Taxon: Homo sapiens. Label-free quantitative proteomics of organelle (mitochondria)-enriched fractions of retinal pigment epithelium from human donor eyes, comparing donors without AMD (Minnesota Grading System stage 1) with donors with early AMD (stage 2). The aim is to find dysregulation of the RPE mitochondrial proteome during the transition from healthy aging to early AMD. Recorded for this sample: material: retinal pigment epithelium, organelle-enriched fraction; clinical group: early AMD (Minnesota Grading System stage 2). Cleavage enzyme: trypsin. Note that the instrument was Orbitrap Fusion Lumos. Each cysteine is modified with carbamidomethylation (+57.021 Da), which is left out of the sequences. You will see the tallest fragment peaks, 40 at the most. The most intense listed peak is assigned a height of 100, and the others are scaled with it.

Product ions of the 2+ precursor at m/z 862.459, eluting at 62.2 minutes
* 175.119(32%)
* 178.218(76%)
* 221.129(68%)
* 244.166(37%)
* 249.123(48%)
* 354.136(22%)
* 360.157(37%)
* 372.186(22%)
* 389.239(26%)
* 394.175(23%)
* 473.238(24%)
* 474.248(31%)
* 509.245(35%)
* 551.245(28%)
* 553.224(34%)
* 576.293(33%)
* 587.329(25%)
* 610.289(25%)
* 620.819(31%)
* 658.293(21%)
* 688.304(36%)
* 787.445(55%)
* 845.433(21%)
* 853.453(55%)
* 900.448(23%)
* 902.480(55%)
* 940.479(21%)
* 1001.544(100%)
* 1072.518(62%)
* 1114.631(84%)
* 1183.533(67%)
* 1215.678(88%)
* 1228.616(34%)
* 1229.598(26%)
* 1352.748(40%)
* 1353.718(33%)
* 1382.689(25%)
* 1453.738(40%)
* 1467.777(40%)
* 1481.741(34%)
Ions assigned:
- y1, 175.12
- b3, 372.19
- y4, 474.25
- b4, 509.25
- y5, 587.33
- b5, 610.29
- y7, 787.45
- precursor-H2O++, 853.45
- y8, 902.48
- y9, 1001.54
- y10, 1114.63
- y11, 1215.68
- y12, 1352.75
- y13, 1467.78
Interpretation: KQDHTIVDTVLMAPR
Est. probability: 99%
PTMs: none
Molecular formula: C74H126N22O23S
Intensity explained: 42%
Cleavages seen: 10 of 14
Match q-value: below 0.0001
Precursor neutral mass: 1722.903 Da
Residues whose order the peaks leave open: K1-Q2, T9-V10, M12-P14